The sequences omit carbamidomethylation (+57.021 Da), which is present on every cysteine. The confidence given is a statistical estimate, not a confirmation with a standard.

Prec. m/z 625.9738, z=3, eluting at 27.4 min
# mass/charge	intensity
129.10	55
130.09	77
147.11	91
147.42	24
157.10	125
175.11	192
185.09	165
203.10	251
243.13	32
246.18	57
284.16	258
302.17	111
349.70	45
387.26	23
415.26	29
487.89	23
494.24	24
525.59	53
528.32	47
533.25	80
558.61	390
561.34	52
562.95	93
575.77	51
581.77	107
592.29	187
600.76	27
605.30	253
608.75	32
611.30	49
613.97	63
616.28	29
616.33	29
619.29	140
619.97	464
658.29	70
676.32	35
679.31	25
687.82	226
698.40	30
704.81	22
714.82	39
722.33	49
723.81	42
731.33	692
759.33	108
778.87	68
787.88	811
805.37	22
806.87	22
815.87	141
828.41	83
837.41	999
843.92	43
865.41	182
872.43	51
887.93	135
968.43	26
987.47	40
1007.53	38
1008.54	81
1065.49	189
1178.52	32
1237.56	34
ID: TTVISHSYCEHMAIVK (prob. 99%)
Mods: only the fixed ones; Matched intensity: 80%; Measured neutral mass: 1874.900 Da
Ions assigned:
* 837.41 = y14^2
* 787.88 = y13^2
* 731.33 = y12^2
* 619.97 = precursor-H2O^3
* 558.61 = y14^3
* 284.16 = b3-H2O
* 203.10 = b2
* 687.82 = y11^2
* 175.11 = a2
* 592.29 = y15^3
* 865.41 = b15^2
* 185.09 = b2-H2O
* 815.87 = b14^2
* 619.29 = y10^2
* 887.93 = y15^2
* 302.17 = b3
* 759.33 = b13^2
* 147.11 = y1
* 828.41 = y14-H2O^2
* 130.09 = y1-NH3
* 658.29 = b11^2
* 778.87 = y13-H2O^2
* 246.18 = y2
* 129.10 = y1-H2O
* 525.59 = y13^3
* 561.34 = y5
* 575.77 = y9^2
* 722.33 = y12-H2O^2
* 349.70 = y6^2
* 723.81 = b12^2
* 987.47 = y8
* 1237.56 = y10
* 1178.52 = b10
* 698.40 = y6
* 415.26 = b4
* 494.24 = y8^2
* 387.26 = a4
* 806.87 = b14-H2O^2

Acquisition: Ions fragmented via HCD. Material: synthetic peptides.